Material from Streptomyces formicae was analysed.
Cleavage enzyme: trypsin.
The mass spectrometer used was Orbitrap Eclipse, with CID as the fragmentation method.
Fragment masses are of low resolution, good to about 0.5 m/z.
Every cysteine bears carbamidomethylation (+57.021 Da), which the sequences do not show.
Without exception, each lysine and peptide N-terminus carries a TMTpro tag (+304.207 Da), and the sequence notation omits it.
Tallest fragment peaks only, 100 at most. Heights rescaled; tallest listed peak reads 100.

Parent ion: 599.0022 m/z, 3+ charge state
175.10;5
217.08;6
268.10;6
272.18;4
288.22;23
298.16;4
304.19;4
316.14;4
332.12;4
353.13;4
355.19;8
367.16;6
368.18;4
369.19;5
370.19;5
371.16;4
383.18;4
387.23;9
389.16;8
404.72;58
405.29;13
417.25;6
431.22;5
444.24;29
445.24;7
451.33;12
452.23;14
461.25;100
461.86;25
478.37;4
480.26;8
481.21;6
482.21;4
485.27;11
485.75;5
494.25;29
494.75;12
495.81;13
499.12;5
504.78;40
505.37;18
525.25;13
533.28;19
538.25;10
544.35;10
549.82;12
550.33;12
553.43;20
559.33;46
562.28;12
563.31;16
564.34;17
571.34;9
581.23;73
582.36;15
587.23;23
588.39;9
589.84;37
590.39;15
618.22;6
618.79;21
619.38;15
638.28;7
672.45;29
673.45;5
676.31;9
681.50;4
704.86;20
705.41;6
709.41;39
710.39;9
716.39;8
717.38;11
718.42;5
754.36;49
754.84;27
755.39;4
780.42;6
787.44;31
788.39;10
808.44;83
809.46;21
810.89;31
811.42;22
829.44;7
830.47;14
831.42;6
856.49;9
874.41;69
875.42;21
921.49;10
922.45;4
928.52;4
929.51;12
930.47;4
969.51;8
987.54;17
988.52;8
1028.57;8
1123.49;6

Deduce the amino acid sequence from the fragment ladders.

From precursor m/z 599.0022 and charge 3+, the neutral mass comes to 1793.985 Da.

Stepping through the y ions from the C-terminus, beginning from water plus a proton (19.018):
y1 175.10: +156.08 = R
y2 288.22: +113.12 = L/I
y3 387.23: +99.01 = V
y4 444.24: +57.01 = G
y5 559.33: +115.09 = D
y6 672.45: +113.12 = L/I
y7 787.44: +114.99 = D
y8 874.41: +86.97 = S
y9 987.54: +113.13 = L/I
Whole peptide (MH+) minus the last y ion: 807.45 = tentatively A + K(+304.21), after taking off the terminal +304.21, order unknown

b ions, from the N-terminus, starting at a proton (1.007):
b 638.28: +637.27 = tentatively F + W, or M(+15.99) + W, after taking off the terminal +304.21, order unknown
b 709.41: +71.13 = A
b 808.44: +99.03 = V
b 921.49: +113.05 = L/I
b 1123.49: +202.00 = tentatively A + M, or D + S, or T + T, order unknown

So far the sequence reads {637.27}AVLSDLDGVLR, with masses in place of the unread parts. I and L are not distinguished.

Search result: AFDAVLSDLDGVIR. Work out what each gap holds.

- (tmtpro)-AFD: calculated 637.340, observed 637.27
Calculated mass 1793.985 Da; observed 1793.985 Da.

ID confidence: secure, 99%
Annotation: [(175.10, "y1"), (288.22, "y2"), (387.23, "y3"), (444.24, "y4"), (559.33, "y5"), (672.45, "y6"), (787.44, "y7"), (874.41, "y8"), (987.54, "y9"), (494.25, "y9(2+)"), (638.28, "b3"), (709.41, "b4"), (808.44, "b5"), (404.72, "b5(2+)"), (921.49, "b6"), (461.25, "b6(2+)"), (504.78, "b7(2+)"), (1123.49, "b8"), (562.28, "b8(2+)"), (618.79, "b9(2+)"), (676.31, "b10(2+)"), (704.86, "b11(2+)"), (754.36, "b12(2+)"), (810.89, "b13(2+)"), (856.49, "y8-H2O"), (969.51, "y9-H2O"), (495.81, "b7-H2O(2+)"), (553.43, "b8-H2O(2+)"), (780.42, "a5"), (445.24, "y4 13C"), (673.45, "y6 13C"), (788.39, "y7 13C"), (809.46, "b5 13C"), (875.42, "y8 13C"), (922.45, "b6 13C"), (988.52, "y9 13C")]